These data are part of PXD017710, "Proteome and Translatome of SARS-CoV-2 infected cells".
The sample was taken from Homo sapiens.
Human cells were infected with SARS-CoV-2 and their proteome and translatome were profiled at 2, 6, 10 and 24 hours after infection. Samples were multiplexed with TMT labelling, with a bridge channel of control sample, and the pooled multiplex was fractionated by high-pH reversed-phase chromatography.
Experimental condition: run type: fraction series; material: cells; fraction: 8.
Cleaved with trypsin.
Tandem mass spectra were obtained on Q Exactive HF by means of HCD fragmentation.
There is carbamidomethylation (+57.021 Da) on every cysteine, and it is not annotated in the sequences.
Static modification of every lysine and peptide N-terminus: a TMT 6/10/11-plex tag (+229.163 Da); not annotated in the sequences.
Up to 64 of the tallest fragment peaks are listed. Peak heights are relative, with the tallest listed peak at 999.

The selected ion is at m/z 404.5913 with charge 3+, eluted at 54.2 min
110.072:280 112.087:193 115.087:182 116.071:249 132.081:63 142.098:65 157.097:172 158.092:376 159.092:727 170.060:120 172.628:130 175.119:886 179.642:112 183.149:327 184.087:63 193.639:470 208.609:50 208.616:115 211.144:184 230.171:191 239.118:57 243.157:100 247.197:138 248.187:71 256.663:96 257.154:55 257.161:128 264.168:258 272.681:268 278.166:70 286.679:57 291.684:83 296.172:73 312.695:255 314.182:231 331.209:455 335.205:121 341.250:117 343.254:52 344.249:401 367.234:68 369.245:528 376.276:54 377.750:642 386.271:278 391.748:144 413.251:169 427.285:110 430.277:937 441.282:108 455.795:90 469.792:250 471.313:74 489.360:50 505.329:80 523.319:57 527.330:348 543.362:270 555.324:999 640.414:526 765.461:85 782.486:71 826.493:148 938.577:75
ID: RWPIVGVR - very strong, 99%
PTMs: only the fixed ones
Share of listed intensity explained: 61%
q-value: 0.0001
Protein match: Glycerol-3-phosphate dehydrogenase, mitochondrial (GPD2, P43304)
Precursor neutral mass: 1210.752 Da
Order taken from the database: none
Fragment assignments: 555.324 [b2-NH3+], 430.277 [y4+], 175.119 [y1+], 159.092 [imm W], 640.414 [y6+], 193.639 [b1++], 331.209 [y3+], 158.092 [y1-NH3+], 183.149 [int PI-CO], 386.271 [b1+], 543.362 [y5+], 469.792 [b6++], 314.182 [y3-NH3+], 112.087 [imm R-NH3], 230.171 [tag ion], 211.144 [int PI], 157.097 [int VG], 413.251 [y4-NH3+], 826.493 [y7+], 391.748 [b4++], 257.161 [y2-NH3+], 335.205 [b3++], 441.282 [b5++], 765.461 [b4-NH3+], 938.577 [b6+], 782.486 [b4+], 278.166 [b2-NH3++], 367.234 [int PIVG], 286.679 [b2++]